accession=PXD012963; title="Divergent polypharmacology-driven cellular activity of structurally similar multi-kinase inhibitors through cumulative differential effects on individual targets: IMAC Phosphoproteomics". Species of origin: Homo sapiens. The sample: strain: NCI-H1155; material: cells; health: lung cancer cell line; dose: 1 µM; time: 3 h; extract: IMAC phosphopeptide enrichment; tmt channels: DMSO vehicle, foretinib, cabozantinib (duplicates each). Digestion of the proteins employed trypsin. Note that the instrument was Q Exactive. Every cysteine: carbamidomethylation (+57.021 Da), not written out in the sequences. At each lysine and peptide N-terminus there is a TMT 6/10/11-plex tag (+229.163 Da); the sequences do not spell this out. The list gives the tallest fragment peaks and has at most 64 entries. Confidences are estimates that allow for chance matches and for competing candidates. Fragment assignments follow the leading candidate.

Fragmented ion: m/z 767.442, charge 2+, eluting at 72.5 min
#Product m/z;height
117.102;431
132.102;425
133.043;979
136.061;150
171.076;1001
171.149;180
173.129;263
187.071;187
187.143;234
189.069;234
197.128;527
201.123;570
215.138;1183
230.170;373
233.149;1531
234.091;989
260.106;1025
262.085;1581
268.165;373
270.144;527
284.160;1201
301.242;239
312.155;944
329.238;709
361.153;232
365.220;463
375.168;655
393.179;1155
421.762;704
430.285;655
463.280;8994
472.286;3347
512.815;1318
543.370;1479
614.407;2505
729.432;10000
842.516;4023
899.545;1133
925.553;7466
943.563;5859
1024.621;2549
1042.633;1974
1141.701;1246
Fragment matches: y1 = 132.102, y2 = 233.149, y3 = 393.179, b1 = 329.238, b2 = 430.285, b3 = 543.370, b4 = 614.407, b5 = 729.432, b6 = 842.516, b7 = 943.563, b8 = 1042.633, b9 = 1141.701, y2-H2O = 215.138, y3-H2O = 375.168, b7-H2O = 925.553, b8-H2O = 1024.621, a1 = 301.242, internal TV-CO = 173.129, internal AD = 187.071, internal TV = 201.123, internal CT-CO = 234.091, internal VC = 260.106, internal CT = 262.085, internal VCT = 361.153, imm. C(cam) = 133.043, tag ion = 230.170
Interpretation: VTLADITVVCTL
ID confidence: firm
Alternatives: n/a
PTMs: only the fixed ones | Theoretical neutral mass: 1532.8687 Da | Matched intensity: 70% | Bond coverage: 11 of 11 | Source protein: Elongation factor 1-gamma (EEF1G, P26641) | Protein positions: 157-168 | Protein's organism: Homo sapiens | Cleavage: one end was not made by the enzyme